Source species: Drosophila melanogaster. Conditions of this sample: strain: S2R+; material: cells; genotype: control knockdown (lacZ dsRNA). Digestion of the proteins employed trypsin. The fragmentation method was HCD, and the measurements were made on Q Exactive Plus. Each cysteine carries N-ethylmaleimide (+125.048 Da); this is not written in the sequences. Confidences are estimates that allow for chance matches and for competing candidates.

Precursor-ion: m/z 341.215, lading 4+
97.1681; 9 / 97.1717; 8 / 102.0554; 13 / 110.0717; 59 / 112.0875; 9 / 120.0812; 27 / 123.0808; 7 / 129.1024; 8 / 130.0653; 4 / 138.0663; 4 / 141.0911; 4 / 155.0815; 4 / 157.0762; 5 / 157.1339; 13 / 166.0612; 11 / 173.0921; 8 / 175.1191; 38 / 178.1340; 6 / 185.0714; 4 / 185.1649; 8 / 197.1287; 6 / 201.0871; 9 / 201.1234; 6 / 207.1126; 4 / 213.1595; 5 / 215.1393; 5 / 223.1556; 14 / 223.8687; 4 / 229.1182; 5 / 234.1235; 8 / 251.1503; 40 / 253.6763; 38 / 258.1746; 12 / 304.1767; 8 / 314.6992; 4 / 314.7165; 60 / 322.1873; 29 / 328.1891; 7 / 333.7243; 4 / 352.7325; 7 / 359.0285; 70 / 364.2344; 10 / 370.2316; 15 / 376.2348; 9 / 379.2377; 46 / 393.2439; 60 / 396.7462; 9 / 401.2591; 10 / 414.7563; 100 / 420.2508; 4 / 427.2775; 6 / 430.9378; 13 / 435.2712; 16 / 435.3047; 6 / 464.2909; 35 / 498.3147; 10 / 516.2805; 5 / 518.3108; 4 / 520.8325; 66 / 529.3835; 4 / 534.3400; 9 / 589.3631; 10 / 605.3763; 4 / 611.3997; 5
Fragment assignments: imm(E) at 102.0554 | imm(H) at 110.0717 | imm(R-NH3) at 112.0875 | a2+ at 157.1339 | int(AE-CO) at 173.0921 | y1+ at 175.1191 | int(LV-CO) at 185.1649 | int(AE) at 201.0871 | int(LV) at 213.1595 | int(LH-CO) at 223.1556 | int(LH) at 251.1503 | y4++ at 258.1746 | b3-H2O+ at 304.1767 | y5++ at 314.7165 | b3+ at 322.1873 | int(LHL) at 364.2344 | y6-H2O++ at 370.2316 | y6++ at 379.2377 | y10+++ at 393.2439 | y7++ at 414.7563 | y3-NH3+ at 427.2775 | y11+++ at 430.9378 | b4+ at 435.2712 | y8++ at 464.2909 | y4-NH3+ at 498.3147 | y9++ at 520.8325 | b5+ at 534.3400 | y10++ at 589.3631 | b6+ at 605.3763 | y5-NH3+ at 611.3997
Putative peptide: ALHLVAELALRR (99%)
PTMs: none
Calculated monoisotopic mass: 1360.8303 Da
Bonds covered: 9 of 11
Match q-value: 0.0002
Order not shown by the fragments: A9-R11